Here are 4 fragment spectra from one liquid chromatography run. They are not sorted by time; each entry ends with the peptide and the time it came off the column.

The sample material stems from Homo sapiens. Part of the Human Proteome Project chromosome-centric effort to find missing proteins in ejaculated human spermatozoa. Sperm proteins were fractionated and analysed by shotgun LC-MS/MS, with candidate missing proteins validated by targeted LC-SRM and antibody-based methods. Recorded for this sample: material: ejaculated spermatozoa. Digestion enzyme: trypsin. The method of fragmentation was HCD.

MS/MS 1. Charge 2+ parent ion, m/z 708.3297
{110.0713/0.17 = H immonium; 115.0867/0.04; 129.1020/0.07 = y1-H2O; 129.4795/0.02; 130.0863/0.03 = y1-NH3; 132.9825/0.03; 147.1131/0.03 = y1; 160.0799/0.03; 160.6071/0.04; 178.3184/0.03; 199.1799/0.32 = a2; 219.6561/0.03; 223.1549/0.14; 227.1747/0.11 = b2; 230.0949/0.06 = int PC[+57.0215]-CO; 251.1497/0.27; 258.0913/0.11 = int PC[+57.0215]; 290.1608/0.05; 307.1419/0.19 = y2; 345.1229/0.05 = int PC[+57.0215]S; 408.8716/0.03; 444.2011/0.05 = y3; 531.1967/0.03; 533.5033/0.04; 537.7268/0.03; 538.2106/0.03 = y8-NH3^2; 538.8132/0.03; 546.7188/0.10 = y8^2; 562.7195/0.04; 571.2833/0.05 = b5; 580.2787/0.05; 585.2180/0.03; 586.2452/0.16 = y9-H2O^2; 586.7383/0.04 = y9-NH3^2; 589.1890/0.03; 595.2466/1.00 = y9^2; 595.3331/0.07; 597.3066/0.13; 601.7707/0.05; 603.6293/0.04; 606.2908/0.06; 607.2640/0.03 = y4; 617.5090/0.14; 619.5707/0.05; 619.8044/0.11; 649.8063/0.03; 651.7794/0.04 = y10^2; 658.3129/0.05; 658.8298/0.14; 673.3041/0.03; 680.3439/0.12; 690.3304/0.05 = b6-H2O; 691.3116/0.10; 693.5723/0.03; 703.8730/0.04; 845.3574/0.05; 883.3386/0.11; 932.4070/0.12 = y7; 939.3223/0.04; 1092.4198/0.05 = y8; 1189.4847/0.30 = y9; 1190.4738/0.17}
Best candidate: ILPC[+57.0215]SHTYHC[+57.0215]K
Confidence: very strong, 99%
Eluted at 27.0 min

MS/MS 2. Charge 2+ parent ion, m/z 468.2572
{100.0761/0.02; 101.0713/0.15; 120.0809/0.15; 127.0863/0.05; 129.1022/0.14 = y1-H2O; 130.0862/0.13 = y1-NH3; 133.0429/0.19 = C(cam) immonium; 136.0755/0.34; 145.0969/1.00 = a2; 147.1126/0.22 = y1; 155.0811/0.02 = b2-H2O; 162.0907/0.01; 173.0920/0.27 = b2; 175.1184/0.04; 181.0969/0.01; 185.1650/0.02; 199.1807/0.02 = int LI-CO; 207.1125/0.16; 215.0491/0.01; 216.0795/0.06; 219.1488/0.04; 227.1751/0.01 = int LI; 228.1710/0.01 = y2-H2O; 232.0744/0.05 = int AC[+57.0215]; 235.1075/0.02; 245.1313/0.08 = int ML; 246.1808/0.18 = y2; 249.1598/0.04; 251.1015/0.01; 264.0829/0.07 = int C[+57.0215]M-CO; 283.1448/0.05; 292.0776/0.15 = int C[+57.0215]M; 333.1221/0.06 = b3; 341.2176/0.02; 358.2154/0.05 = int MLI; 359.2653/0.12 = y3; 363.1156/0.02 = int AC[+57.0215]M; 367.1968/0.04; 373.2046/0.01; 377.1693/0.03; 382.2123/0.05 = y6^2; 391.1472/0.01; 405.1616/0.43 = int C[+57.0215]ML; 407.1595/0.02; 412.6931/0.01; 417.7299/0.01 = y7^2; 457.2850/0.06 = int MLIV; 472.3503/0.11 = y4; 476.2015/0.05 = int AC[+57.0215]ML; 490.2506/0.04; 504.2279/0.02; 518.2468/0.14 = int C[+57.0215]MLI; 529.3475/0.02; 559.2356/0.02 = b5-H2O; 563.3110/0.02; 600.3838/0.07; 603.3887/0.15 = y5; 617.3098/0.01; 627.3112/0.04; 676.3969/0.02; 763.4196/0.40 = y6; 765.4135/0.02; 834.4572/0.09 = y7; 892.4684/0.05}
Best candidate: TAC[+57.0215]MLIVK
Confidence: very strong, 99%
Eluted at 68.2 min

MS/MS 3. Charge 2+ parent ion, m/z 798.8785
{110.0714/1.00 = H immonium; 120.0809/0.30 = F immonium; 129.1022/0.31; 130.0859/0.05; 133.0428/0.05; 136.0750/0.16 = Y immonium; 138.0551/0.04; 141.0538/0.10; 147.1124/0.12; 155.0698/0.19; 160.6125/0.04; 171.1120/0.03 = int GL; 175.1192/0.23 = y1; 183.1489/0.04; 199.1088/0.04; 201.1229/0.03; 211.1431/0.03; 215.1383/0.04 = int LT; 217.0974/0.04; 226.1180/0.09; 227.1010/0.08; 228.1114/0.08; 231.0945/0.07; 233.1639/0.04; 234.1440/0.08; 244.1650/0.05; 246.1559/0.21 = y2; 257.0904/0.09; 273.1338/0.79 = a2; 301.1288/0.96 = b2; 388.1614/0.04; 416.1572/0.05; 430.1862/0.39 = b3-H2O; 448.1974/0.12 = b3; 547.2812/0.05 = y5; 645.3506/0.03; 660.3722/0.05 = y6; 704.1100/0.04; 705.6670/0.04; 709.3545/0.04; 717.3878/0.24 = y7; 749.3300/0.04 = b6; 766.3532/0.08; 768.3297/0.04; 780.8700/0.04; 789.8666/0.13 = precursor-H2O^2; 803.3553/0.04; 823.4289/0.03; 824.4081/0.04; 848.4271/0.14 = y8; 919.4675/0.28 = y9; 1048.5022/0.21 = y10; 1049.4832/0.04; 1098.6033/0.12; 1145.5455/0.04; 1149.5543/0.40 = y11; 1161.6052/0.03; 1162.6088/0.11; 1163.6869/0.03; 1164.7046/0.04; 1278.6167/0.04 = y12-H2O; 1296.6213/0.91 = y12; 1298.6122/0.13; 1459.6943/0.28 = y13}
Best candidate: HYFTEAMGLTAEAR
Confidence: very strong, 99%
Eluted at 78.0 min

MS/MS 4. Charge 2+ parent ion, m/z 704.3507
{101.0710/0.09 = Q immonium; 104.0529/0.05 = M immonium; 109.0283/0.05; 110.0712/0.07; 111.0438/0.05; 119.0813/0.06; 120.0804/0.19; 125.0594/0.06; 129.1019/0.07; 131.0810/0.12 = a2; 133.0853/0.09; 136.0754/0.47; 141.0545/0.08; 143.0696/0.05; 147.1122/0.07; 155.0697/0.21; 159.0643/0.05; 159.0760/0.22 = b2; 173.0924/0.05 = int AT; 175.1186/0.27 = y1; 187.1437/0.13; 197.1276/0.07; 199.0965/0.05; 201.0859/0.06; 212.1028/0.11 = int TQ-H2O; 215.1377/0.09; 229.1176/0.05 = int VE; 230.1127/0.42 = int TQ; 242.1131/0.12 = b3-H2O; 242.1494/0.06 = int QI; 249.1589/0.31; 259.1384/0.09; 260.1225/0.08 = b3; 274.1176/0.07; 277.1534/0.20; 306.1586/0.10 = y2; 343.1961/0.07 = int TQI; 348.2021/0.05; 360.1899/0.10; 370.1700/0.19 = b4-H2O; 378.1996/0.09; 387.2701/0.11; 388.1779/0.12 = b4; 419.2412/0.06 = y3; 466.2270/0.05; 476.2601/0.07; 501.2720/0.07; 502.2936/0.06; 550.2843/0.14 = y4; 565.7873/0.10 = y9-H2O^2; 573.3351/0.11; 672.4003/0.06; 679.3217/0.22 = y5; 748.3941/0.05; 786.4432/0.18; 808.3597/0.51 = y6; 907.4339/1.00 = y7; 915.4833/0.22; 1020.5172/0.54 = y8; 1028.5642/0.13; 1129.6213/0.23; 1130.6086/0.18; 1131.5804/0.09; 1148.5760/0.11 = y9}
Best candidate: SATQIVEEMLMR
Confidence: very strong, 99%
Eluted at 100.7 min